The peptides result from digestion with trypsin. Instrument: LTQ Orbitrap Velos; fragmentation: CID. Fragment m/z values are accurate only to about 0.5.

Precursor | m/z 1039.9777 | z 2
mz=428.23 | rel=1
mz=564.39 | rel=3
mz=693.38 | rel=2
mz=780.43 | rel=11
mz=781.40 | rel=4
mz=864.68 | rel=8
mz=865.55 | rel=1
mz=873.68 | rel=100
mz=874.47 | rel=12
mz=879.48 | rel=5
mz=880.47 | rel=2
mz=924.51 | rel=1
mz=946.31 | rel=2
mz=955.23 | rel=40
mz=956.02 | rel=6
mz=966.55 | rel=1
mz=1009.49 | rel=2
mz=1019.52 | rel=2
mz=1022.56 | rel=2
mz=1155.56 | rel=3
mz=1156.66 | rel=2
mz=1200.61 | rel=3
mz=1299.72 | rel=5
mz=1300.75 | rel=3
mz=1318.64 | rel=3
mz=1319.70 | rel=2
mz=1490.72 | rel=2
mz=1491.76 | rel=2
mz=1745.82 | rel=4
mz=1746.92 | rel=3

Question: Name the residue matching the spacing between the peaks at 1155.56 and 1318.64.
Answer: A difference of 163.08 is observed; it matches tyrosine (Y), residue mass 163.06.

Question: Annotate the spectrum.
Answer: y5 = 564.39; y6 = 693.38; y7 = 780.43; y8 = 879.48; y10 = 1155.56; y11 = 1318.64; y13 = 1490.72; y16 = 1745.82; y16^2 = 873.68; y17^2 = 955.23; b9 = 924.51; b11 = 1200.61; b12 = 1299.72; y16-H2O^2 = 864.68; b10-H2O = 1019.52; y7 iso1 = 781.40; y8 iso1 = 880.47; y10 iso1 = 1156.66; y11 iso1 = 1319.70; y13 iso1 = 1491.76; y16 iso1 = 1746.92

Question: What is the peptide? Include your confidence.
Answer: AVYPGTGDYIYVSEGNMSR, probability 0.99

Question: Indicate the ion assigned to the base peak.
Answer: That's y16^2 at m/z 873.68, in other words the last 16 residues (PGTGDYIYVSEGNMSR), charge 2+.

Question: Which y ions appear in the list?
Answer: y5, y6, y7, y8, y10, y11, y13, y16 and y17.